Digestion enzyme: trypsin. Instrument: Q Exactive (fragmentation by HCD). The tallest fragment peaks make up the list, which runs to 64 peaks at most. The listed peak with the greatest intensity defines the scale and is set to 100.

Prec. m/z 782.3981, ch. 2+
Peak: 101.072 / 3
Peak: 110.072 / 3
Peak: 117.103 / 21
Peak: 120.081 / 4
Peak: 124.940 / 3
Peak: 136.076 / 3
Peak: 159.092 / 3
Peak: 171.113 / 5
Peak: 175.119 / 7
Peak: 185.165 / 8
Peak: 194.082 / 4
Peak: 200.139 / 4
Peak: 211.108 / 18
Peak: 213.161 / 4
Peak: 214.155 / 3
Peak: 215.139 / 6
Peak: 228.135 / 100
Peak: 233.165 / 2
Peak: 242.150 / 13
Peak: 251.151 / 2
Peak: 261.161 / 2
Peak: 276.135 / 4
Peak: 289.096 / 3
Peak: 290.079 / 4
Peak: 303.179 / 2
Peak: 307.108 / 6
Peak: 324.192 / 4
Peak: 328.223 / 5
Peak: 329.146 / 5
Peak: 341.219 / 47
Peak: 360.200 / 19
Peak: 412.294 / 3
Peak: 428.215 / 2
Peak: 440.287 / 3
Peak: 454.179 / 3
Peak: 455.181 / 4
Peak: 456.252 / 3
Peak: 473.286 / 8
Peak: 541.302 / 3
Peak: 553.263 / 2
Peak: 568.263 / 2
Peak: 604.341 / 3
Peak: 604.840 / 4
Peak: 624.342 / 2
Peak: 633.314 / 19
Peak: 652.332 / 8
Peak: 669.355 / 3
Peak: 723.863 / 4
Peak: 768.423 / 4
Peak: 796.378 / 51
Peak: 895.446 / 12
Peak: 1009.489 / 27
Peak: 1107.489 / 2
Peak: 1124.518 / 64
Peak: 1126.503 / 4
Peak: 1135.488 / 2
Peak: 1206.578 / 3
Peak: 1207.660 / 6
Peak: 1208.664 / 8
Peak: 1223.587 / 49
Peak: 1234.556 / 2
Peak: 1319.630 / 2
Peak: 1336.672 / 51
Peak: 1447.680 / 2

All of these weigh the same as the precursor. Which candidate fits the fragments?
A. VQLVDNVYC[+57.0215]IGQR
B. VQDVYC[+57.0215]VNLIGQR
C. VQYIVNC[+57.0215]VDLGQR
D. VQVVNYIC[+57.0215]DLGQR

Result: A, VQLVDNVYC[+57.0215]IGQR. Totals of matched b and y ions: 16 for A, 6 for B, 6 for C and 6 for D.

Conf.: high
Assignments: 101.072 (imm. Q); 136.076 (imm. Y); 171.113 (internal-IG); 175.119 (y(1)); 185.165 (internal-LV-CO); 200.139 (a(2)); 211.108 (b(2)-NH3); 213.161 (internal-LV); 214.155 (internal-QL-CO); 228.135 (b(2)); 242.150 (internal-QL); 303.179 (y(2)); 324.192 (b(3)-NH3); 329.146 (internal-VDN); 341.219 (b(3)); 360.200 (y(3)); 412.294 (a(4)); 428.215 (internal-VDNV); 440.287 (b(4)); 473.286 (y(4)); 633.314 (y(5)); 652.332 (b(6)-NH3); 669.355 (b(6)); 723.863 (y(12)-H2O++); 768.423 (b(7)); 796.378 (y(6)); 895.446 (y(7)); 1009.489 (y(8)); 1107.489 (y(9)-NH3); 1124.518 (y(9)); 1223.587 (y(10)); 1336.672 (y(11))